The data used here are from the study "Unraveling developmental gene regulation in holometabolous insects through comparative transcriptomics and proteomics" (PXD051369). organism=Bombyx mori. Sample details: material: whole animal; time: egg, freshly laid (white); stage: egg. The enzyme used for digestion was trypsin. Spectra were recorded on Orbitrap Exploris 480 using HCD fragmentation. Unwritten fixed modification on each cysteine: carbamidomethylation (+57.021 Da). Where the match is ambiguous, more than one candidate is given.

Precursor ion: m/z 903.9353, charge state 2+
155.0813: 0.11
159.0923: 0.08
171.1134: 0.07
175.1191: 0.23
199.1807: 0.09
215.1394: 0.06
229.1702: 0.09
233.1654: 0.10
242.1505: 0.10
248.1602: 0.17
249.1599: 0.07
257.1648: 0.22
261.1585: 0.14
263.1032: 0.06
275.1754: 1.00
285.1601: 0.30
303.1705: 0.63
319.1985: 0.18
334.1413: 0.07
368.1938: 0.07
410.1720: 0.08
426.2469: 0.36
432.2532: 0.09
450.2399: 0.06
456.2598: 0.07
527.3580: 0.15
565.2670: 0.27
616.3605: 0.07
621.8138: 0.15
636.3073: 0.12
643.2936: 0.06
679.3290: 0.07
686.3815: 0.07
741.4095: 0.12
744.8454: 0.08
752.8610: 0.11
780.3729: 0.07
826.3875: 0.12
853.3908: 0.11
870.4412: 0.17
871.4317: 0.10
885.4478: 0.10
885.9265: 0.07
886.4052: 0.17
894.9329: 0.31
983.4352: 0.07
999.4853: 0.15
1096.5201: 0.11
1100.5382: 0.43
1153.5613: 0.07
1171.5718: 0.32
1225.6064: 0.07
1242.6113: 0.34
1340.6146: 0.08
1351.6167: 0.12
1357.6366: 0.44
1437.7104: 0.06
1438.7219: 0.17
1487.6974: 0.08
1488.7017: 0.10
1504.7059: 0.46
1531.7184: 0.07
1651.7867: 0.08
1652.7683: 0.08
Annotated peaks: y2 at 248.1602, int FD at 263.1032, a2 at 275.1754, b2-18 at 285.1601, b2 at 303.1705, y3 at 319.1985, int FDA at 334.1413, int FFD at 410.1720, b3 at 450.2399, y4 at 456.2598, b4 at 565.2670, y11^2 at 621.8138, b5 at 636.3073, y12^2 at 679.3290, y6 at 741.4095, b12^2 at 744.8454, y13^2 at 752.8610, b13^2 at 780.3729, y14^2 at 826.3875, y7 at 870.4412, prec-18^2 at 894.9329, y8 at 999.4853, y9 at 1100.5382, y10-18 at 1153.5613, y10 at 1171.5718, y11 at 1242.6113, y12-17 at 1340.6146, b11 at 1351.6167, y12 at 1357.6366, y13-17 at 1487.6974, b12 at 1488.7017, y13 at 1504.7059, y14 at 1651.7867
Possible identities:
1. [Acetyl]-LFFDAATEEREHATK (confidence 0.85)
2. something unlisted (confidence 0.15)
Modifications: acetylation on the N-terminus
Calculated monoisotopic mass: 1805.8584 Da
Error: -1.3 ppm
Cleavages seen: 12 of 14
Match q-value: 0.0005